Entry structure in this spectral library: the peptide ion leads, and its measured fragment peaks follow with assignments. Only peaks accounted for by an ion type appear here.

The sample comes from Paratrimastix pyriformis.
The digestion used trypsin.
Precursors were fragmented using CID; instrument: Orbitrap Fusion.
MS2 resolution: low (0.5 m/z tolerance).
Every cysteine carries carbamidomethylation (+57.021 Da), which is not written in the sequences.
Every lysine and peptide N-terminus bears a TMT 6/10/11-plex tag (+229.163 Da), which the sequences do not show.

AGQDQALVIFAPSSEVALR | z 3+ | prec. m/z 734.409
288.24 3 y2
359.26 3 y3
400.72 8 b6++
429.95 9 y8++
457.53 18 b7++
506.94 54 b8++
538.94 3 y10++
563.48 84 b9++
595.55 6 y11++
637.12 77 b10++
672.62 100 b11++
674.28 4 y6
858.50 74 y8
859.57 46 y8 M+1
913.56 9 b7
914.62 5 b7 M+1
929.57 24 y9
930.50 13 y9 M+1
1012.58 11 b8
1013.46 5 b8 M+1
1014.54 12 b18++
1076.67 16 y10
1077.64 12 y10 M+1
1125.69 4 b9
1189.79 5 y11
1343.93 3 b11
Match confidence: 0.99